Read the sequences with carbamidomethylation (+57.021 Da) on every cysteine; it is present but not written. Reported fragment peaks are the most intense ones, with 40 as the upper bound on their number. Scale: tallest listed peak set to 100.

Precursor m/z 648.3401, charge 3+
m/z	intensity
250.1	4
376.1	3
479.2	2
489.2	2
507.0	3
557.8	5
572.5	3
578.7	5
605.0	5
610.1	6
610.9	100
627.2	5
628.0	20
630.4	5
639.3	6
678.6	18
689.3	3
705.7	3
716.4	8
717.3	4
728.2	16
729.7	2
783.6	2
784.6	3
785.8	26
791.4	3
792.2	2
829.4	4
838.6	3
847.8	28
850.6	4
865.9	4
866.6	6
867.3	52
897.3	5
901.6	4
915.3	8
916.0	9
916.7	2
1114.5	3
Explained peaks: y2 +VK[Label:2H(4)] (250.1), y6 (716.4), y7 +L (829.4), y11^2 (628.0), y12^2 +T (678.6), y13^2 +V (728.2), y14^2 +D (785.8), y15^2 +Y (867.3), y16^3 +P (610.9), b4 (489.2), b6 +VT (689.3), b10 (1114.5), b10^2 (557.8), b15^2 (847.8), y5-H2O (627.2), y6 M+1 (717.3)
Putative peptide: LPYDVTPEQALAHEEVK[Label:2H(4)] - almost certain
Modifications: a SILAC label on K17
Elemental formula: C87H131[2H]4N21O29
Theoretical neutral mass: 1941.9986 Da
Explained intensity: 75%
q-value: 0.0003
Source protein: Ras GTPase-activating-like protein IQGAP1 (IQGAP1, P46940)
Position in protein: 1112-1128
Taxon: Homo sapiens
Neutral mass: 1941.998 Da
Residues the ladder does not order: P7-A10, A12-E15, V16-K17

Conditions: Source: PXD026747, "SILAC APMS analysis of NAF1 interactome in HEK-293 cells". Taxonomy: Homo sapiens. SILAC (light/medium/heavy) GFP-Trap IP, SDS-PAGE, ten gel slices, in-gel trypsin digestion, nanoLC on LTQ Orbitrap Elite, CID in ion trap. Proteolytic enzyme: trypsin. Spectra from LTQ Orbitrap Elite. Fragment tolerance: 0.5 m/z.